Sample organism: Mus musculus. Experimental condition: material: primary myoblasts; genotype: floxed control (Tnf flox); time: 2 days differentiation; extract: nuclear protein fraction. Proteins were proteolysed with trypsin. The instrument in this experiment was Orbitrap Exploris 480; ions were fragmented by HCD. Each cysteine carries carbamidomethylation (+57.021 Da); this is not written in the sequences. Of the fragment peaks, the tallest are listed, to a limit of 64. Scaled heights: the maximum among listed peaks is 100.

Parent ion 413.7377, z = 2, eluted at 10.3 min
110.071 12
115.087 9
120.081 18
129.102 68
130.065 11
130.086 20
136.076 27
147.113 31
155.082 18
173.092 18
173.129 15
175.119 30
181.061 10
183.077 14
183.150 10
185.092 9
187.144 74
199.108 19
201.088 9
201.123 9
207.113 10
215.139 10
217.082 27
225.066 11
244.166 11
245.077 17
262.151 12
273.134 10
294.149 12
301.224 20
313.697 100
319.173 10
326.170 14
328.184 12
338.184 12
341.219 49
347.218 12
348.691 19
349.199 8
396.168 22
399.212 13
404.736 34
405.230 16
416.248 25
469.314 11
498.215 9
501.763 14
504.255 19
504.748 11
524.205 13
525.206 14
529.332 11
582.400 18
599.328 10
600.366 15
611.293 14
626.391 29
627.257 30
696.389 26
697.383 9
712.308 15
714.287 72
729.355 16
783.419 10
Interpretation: DELKPPK, 99%
Modifications: none
Molecular formula: C37H63N9O12
Bond coverage: 5 of 6
From protein: Nuclear transcription factor Y subunit gamma (Nfyc, P70353)
Location: 121-127
Measured neutral mass: 825.461 Da
Identified fragments:
110.071 12 ?
115.087 9 ?
120.081 18 ?
129.102 68 y1-H2O+
130.065 11 ?
130.086 20 y1-NH3+
136.076 27 ?
147.113 31 y1+
155.082 18 ?
173.092 18 ?
173.129 15 ?
175.119 30 ?
181.061 10 ?
183.077 14 ?
183.150 10 ?
185.092 9 ?
187.144 74 ?
199.108 19 ?
201.088 9 ?
201.123 9 ?
207.113 10 ?
215.139 10 ?
217.082 27 a2+
225.066 11 ?
244.166 11 y2+
245.077 17 b2+
262.151 12 ?
273.134 10 ?
294.149 12 ?
301.224 20 ?
313.697 100 ?
319.173 10 ?
326.170 14 ?
328.184 12 ?
338.184 12 ?
341.219 49 y3+
347.218 12 y6-H2O++
348.691 19 ?
349.199 8 ?
396.168 22 ?
399.212 13 ?
404.736 34 p-H2O++
405.230 16 ?
416.248 25 ?
469.314 11 y4+
498.215 9 ?
501.763 14 ?
504.255 19 ?
504.748 11 ?
524.205 13 ?
525.206 14 ?
529.332 11 ?
582.400 18 y5+
599.328 10 ?
600.366 15 ?
611.293 14 ?
626.391 29 ?
627.257 30 ?
696.389 26 ?
697.383 9 ?
712.308 15 ?
714.287 72 ?
729.355 16 ?
783.419 10 ?